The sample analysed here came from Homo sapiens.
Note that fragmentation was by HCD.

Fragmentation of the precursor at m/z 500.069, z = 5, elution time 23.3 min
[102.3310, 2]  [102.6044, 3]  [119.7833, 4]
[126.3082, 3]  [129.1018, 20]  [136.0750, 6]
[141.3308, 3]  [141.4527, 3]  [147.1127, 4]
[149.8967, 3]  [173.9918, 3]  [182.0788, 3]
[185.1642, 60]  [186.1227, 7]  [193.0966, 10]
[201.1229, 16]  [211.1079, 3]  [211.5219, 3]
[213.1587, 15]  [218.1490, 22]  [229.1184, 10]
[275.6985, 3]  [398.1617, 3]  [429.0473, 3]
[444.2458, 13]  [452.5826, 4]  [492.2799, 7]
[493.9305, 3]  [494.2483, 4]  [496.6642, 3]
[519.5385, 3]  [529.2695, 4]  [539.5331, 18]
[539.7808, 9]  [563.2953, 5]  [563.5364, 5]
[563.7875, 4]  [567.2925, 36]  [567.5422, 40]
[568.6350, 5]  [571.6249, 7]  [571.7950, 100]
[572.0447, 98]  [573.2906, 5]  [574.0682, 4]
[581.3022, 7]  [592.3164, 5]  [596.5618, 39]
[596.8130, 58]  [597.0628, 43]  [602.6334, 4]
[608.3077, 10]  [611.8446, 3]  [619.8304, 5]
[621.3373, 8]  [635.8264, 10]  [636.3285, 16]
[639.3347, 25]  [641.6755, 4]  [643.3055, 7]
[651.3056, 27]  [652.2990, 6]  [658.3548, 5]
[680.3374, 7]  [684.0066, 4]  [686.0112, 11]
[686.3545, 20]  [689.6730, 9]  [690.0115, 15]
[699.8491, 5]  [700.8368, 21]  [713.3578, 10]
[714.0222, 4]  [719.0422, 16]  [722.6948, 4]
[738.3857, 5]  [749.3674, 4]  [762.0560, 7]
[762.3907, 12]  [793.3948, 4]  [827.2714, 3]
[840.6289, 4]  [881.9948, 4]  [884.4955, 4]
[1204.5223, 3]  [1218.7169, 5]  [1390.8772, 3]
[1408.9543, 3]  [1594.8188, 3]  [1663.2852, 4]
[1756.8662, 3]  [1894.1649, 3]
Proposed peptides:
#1 LVEVSRNLGKVGSKC(cam)C(cam)KHPEAK (strong, 90%)
Modifications: carbamidomethylation on C15 and carbamidomethylation on C16 | Theoretical neutral mass: 2495.3101 Da | Matched intensity: 27% | From protein: Albumin (ALB, P02768) | Residues the ladder does not order: L1-V2, S5-L8, G9-K10, G12-K17, P19-E20
Matched peaks: a(2) at 185.16, y(11)²⁺ at 651.31, b(17)³⁺ at 639.33, y(2) at 218.15, y(12)²⁺ at 700.84, y(1)-H2O at 129.10, y(19)³⁺ at 719.04, y(2)-NH3 at 201.12, b(2) at 213.16, y(4) at 444.25, y(20)³⁺ 13C at 762.39, y(18)³⁺ at 686.01, y(20)³⁺ at 762.06, y(5) at 581.30, y(5)-H2O at 563.30, y(14)²⁺ at 793.39, y(1) at 147.11, y(14)³⁺ at 529.27, precursor-NH3⁵⁺ at 496.66